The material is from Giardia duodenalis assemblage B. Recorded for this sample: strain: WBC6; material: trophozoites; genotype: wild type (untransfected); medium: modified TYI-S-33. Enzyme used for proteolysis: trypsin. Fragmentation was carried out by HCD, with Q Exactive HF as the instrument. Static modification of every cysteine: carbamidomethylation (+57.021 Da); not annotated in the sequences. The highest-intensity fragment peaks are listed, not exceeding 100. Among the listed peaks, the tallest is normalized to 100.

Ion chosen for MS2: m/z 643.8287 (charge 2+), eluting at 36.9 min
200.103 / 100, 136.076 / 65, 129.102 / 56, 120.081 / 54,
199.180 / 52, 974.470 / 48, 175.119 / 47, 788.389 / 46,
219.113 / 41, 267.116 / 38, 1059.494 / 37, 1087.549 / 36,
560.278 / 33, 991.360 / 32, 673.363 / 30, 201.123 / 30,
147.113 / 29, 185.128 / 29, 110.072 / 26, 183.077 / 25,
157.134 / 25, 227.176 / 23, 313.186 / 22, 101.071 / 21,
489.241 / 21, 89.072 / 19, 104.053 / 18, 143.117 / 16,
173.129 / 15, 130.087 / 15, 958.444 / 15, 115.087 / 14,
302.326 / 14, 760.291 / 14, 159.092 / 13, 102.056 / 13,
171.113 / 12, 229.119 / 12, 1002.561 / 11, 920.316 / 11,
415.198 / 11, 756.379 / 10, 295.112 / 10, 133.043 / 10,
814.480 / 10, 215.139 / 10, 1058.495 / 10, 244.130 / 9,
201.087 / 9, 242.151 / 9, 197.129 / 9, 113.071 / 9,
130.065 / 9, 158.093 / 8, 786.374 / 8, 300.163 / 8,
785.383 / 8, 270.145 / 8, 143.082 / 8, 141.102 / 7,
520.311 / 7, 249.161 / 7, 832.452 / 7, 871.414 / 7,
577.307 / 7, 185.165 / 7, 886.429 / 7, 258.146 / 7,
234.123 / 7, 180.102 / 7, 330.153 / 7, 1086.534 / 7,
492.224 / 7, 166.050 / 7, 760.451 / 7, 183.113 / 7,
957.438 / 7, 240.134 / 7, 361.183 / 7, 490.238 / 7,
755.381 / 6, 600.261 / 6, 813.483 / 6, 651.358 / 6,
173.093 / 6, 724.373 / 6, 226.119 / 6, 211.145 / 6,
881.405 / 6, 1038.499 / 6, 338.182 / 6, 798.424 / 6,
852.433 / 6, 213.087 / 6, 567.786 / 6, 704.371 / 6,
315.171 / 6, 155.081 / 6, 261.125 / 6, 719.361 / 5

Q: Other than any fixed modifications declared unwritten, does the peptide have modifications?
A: Nope.

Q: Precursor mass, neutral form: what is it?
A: By the relation M = (m/z − 1.00728) × 2, M is 1285.643 Da.

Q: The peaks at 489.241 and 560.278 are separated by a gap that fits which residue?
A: For a gap of 71.037, the match is alanine (A), with residue mass 71.037.

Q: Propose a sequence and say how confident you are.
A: AQLWDIAGQER
Conf.: 99%

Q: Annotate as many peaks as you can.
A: 101.071 -> imm. Q, 102.056 -> imm. E, 158.093 -> y1-NH3, 159.092 -> imm. W, 175.119 -> y1, 183.077 -> b2-NH3, 200.103 -> b2, 242.151 -> int(IAG), 313.186 -> b3, 415.198 -> y3-NH3, 489.241 -> y4, 560.278 -> y5, 673.363 -> y6, 788.389 -> y7, 957.438 -> y8-NH3, 974.470 -> y8, 1087.549 -> y9

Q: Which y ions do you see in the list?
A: y1, y4, y5, y6, y7, y8 and y9.

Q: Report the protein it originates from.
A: Rab32/ GTPase (QR46_1752, A0A132NX16), residues 120 to 130.

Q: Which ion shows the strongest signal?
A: The ion b2 gives the peak at m/z 200.103; it corresponds to the first 2 residues (AQ), charge 1+.

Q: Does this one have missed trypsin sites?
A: None present.